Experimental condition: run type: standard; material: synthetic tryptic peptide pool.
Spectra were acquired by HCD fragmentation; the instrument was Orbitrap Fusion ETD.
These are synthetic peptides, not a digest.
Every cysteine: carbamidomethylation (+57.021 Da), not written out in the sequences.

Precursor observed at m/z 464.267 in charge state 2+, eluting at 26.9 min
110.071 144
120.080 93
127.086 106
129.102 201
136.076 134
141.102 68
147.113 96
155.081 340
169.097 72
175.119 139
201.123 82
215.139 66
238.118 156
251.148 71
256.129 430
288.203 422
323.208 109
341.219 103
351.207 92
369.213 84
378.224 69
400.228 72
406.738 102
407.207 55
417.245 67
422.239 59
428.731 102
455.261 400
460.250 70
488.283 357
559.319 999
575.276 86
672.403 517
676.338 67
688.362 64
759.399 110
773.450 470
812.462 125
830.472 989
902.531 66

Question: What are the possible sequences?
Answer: PGTLAAEIR, probability 99%

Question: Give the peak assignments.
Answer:
127.086: a2
155.081: b2
175.119: y1
215.139: int(TL)
238.118: b3-H2O
256.129: b3
288.203: y2
341.219: a4
351.207: b4-H2O
369.213: b4
378.224: y7-H2O++
406.738: y8-H2O++
417.245: y3
422.239: b5-H2O
455.261: prec-H2O++
488.283: y4
559.319: y5
672.403: y6
773.450: y7
812.462: y8-H2O
830.472: y8

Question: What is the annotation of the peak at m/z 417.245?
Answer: At m/z 417.245 the ion is y3, which denotes the last 3 residues (EIR), charge 1+.

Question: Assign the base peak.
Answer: The peak at m/z 559.319 is the ion y5, which here means the last 5 residues (AAEIR), charge 1+.